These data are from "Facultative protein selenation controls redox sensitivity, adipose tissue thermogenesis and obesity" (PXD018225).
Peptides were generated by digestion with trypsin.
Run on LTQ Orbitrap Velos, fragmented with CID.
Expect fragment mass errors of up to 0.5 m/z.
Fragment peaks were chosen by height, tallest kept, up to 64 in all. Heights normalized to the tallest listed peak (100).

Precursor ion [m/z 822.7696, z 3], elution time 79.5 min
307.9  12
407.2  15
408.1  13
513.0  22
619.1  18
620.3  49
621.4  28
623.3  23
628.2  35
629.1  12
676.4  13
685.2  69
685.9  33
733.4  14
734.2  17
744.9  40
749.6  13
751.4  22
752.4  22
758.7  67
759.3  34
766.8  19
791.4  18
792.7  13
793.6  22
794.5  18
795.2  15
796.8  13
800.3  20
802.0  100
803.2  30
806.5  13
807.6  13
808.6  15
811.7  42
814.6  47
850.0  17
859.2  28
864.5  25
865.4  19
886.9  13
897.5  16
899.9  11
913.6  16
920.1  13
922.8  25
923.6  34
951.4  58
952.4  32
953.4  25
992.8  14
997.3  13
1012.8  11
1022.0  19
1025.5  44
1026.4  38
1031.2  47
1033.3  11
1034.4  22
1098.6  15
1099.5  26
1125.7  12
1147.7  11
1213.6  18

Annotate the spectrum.
- y3, 407.2
- y5, 623.3
- y6, 751.4
- y7, 864.5
- y8, 951.4
- y9, 1098.6
- b3++, 307.9
- b5, 814.6
- b7++, 513.0
- b8, 1125.7
- b9++, 628.2
- b10++, 685.2
- b11++, 758.7
- b12++, 802.0
- b14++, 922.8
- y6-H2O, 733.4
- b11-H2O++, 749.6
- b14-H2O++, 913.6
- y8 isotope, 952.4

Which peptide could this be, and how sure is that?
(+229.16)-RIDSLPLTENFSLQTDMTR
Conf.: 99%

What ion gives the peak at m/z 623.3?
At m/z 623.3: y5, corresponding to the last 5 residues (TDMTR), charge 1+.

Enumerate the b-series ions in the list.
b3, b5, b7, b8, b9, b10, b11, b12 and b14.

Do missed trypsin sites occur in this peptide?
Missed cleavage count: 1; located after R1.

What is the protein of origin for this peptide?
Adenomatous polyposis coli protein (Apc, Q61315), residues 166 to 184.